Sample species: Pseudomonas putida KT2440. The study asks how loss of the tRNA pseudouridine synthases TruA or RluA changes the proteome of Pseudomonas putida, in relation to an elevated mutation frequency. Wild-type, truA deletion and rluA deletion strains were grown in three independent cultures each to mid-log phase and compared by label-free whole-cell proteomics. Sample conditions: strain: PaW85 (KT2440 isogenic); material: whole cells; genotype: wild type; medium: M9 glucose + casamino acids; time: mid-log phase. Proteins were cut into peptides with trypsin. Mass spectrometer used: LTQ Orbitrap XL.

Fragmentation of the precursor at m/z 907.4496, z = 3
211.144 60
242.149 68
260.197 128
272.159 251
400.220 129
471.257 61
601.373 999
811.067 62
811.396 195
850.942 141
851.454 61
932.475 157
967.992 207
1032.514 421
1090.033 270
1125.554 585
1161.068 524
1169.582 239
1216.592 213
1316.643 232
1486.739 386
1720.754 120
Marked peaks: internal PL = 211.144 | internal IQ = 242.149 | y2 = 260.197 | b3 = 272.159 | b4 = 400.220 | b5 = 471.257 | y5 = 601.373 | y15^2 = 850.942 | y16^2 = 932.475 | y17^2 = 967.992 | y9 = 1032.514 | y19^2 = 1090.033 | y20^2 = 1125.554 | y21^2 = 1161.068 | y10 = 1169.582 | b12-H2O = 1216.592 | y11 = 1316.643 | y13 = 1486.739
Peptide call: TGIQAADEAYTLGLFHDC(cam)GVPLMLK - 99%
Elemental formula: C121H190N30O37S2; Calculated mass: 2719.3350 Da; Precursor error: -2.9 ppm; Share of listed intensity explained: 92%; Bond coverage: 13 of 24; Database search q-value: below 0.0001; Order taken from the database: T1-I3, D7-E8, T11-L12, G13-L14, D17-V20, P21-M23, L24-K25